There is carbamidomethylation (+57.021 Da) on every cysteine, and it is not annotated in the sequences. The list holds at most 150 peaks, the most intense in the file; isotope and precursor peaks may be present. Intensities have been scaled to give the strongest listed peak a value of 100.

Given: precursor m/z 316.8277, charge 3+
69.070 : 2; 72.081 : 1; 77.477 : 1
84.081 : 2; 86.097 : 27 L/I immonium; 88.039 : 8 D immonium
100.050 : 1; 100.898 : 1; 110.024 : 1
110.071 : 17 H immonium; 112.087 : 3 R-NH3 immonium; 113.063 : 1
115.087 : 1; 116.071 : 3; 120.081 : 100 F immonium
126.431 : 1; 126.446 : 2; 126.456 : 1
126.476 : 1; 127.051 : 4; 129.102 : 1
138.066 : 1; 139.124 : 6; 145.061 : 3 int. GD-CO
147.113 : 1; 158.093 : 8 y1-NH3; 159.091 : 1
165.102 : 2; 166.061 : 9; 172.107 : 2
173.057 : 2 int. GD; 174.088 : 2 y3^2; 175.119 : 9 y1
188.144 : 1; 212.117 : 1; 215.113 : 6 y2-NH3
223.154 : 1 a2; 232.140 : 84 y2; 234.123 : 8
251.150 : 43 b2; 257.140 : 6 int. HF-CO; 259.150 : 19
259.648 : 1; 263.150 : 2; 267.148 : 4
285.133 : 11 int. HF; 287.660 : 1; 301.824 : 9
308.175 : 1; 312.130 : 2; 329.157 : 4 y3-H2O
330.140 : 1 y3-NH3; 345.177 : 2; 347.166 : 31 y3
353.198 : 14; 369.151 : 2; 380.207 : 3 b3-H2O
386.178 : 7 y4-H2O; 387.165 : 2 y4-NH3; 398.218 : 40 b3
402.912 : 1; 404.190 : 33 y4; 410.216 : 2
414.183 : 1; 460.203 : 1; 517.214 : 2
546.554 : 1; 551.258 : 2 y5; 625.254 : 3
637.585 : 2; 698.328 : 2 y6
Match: IHFFGDGR, 99%
Mods: none; Formula: C44H61N13O11; Explained intensity: 79%; Cleavages seen: 6 of 7; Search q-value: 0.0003; Measured neutral mass: 947.461 Da; Residues whose order the peaks leave open: I1-H2

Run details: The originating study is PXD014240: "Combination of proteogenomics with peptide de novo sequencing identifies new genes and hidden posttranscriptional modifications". Sample: Sordaria macrospora. Sample conditions: strain: R19027 (wild type); genotype: wild type; genome: PRJNA391581; material: mycelium; time: 7 days; medium: BMM liquid medium; method: trypsin digestion, pH 8. The protein sample was treated with trypsin for digestion.